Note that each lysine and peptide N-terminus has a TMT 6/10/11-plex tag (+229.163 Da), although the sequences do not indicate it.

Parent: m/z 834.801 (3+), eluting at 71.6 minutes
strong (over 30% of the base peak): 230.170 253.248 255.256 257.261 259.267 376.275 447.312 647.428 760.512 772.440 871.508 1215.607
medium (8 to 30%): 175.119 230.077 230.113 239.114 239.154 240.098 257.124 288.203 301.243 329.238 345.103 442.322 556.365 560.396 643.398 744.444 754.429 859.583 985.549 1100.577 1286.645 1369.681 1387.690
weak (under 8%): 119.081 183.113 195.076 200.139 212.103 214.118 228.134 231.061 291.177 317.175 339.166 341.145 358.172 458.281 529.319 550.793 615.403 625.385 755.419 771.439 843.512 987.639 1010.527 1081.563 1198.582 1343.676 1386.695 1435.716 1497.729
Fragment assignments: 376.275: y1 +K; 447.312: y2 +A; 560.396: y3 +L; 647.428: y4 +S; 760.512: y5 +L; 859.583: y6 +V; 987.639: y7 +Q; 329.238: b1 +V; 442.322: b2 +L; 556.365: b3 +N; 643.398: b4 +S; 772.440: b5 +E; 871.508: b6 +V; 985.549: b7 +N; 1100.577: b8 +D; 1215.607: b9 +D; 1286.645: b10 +A; 1387.690: b11 +T; 625.385: b4-H2O; 754.429: b5-H2O; 755.419: b5-NH3; 1198.582: b9-NH3; 1369.681: b11-H2O; 1497.729: b12-H2O; 301.243: a1; 615.403: a4; 744.444: a5; 843.512: a6; 200.139: LN-CO internal; 212.103: TQ-H2O internal; 214.118: VN internal; 228.134: LN internal; 230.077: ND internal; 230.113: TQ internal; 231.061: DD internal; 257.124: QQ internal; 345.103: NDD internal; 358.172: TQQ internal; 230.170: cleaved tag
Peptide: VLNSEVNDDATQQVLSLAK
Est. probability: 0.99
PTMs: only the fixed ones
Formula: C102[13C]8H186N26[15N]2O37
Calculated mass: 2501.3743 Da
Explained intensity: 70%
Protein's organism: Pisum sativum
Neutral mass: 2501.381 Da

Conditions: The sample under study is from Lathyrus oleraceus subsp. oleraceus. Sample conditions: material: seed protein isolate. For digestion, trypsin was used. Which instrument? Q Exactive.